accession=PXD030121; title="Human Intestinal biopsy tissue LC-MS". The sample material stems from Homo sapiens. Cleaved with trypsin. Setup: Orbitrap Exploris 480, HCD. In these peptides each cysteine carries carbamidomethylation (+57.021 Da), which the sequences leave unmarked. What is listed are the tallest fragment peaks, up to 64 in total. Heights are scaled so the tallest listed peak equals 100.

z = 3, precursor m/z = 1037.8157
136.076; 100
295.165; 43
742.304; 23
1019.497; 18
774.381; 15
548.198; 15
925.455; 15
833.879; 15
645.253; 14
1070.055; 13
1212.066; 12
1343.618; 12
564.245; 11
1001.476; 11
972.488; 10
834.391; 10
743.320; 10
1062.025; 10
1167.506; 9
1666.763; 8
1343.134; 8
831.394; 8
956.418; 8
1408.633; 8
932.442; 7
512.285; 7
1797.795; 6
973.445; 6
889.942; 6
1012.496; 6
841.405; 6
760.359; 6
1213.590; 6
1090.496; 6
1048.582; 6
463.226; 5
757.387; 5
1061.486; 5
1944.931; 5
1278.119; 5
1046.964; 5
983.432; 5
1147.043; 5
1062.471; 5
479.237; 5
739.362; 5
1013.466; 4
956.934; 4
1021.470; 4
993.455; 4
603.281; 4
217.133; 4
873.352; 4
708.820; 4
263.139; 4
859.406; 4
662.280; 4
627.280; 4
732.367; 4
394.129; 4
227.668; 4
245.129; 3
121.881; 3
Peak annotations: y2 at 295.165; y10 at 1167.506; y19++ at 1046.964; y20++ at 1090.496; b5 at 564.245; b7 at 774.381; b8 at 831.394; b9 at 932.442; b10 at 1019.497; b12 at 1213.590; b19 at 1944.931; b20++ at 1021.470; b23++ at 1147.043; b26++ at 1343.618; b10-H2O at 1001.476; b20-H2O++ at 1012.496; b21-NH3++ at 1061.486; int(PF-CO) at 217.133; int(PF) at 245.129; int(PDHL) at 463.226; int(PFGPI) at 512.285; int(PGYDD) at 548.198; int(PPPGYD) at 627.280; int(PPGYDD) at 645.253; immonium Y at 136.076
Peptide: FDPFGPIGTSPPGPN[Deamidated]PDHLPPPGYDDMYL (tentative); or FDPFGPIGTSPPGPNPDHLPPPGYDDMYL picked at isotope +1 (speculative)
The 1 Da shift has two readings: isotope or deamidation.
Observed mass: 3110.425 Da